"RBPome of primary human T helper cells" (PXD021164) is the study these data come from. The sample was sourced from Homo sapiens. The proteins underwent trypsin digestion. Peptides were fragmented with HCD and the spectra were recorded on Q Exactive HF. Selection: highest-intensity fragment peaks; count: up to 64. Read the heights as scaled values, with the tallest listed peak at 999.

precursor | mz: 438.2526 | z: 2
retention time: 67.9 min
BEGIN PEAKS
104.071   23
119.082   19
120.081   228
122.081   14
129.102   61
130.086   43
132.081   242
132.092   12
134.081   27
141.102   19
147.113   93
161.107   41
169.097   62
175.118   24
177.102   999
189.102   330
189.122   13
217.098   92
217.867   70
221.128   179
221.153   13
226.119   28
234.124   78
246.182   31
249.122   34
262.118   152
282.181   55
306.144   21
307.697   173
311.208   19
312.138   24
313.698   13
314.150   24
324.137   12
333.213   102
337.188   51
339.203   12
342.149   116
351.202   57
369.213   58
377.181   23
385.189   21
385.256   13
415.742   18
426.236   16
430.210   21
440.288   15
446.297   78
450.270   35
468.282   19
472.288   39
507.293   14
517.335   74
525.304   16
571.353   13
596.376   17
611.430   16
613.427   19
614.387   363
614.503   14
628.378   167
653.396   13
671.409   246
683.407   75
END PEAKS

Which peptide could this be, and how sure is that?
(cam)-FGPALSVK (prob. 0.85)

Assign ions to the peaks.
147.113 [y1]; 246.182 [y2]; 333.213 [y3]; 446.297 [y4]; 517.335 [y5]; 614.387 [y6]; 307.697 [y6++]; 671.409 [y7]; 262.118 [b2]; 430.210 [b4]; 129.102 [y1-H2O]; 130.086 [y1-NH3]; 596.376 [y6-H2O]; 653.396 [y7-H2O]; 177.102 [a1]; 234.124 [a2]; 141.102 [int. PA-CO]; 169.097 [int. PA]; 226.119 [int. GPA]; 282.181 [int. PAL]; 339.203 [int. GPAL]; 369.213 [int. PALS]; 468.282 [int. PALSV]; 120.081 [imm F]